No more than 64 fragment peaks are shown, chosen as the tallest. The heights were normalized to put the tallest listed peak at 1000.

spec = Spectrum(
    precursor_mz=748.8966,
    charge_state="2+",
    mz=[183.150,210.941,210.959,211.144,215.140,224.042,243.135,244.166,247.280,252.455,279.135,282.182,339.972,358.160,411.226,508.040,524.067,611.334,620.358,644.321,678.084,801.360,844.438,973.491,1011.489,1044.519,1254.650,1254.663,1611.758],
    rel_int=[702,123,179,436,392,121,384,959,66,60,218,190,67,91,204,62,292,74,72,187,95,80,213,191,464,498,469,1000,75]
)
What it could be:
* IEPIAESLGDLDPK	90%
Molecular formula: C66H109N15O24; Calculated mass: 1495.7770 Da; Mass error: +1.1 ppm; Cleavages seen: 6 of 13; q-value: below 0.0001; Protein match: Iron uptake system component EfeM (efeM, P39596); Protein positions: 198-211; Organism: Bacillus subtilis; Measured neutral mass: 1495.779 Da; Residues whose order the peaks leave open: I1-E2, P3-I4, S7-L8, G9-D12, P13-K14
Labelled peaks: 183.150 -> int(PI-CO), 211.144 -> int(PI), 215.140 -> a2, 243.135 -> b2, 244.166 -> y2, 282.182 -> int(PIA), 411.226 -> int(EPIA), 644.321 -> y6, 844.438 -> y8, 973.491 -> y9, 1044.519 -> y10, 1254.663 -> y12

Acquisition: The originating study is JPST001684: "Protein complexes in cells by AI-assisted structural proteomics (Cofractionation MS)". Source species: Bacillus subtilis subsp. subtilis str. 168. Sample details: strain: 168. The protein sample was treated with trypsin for digestion. The mass spectrometer was Q Exactive.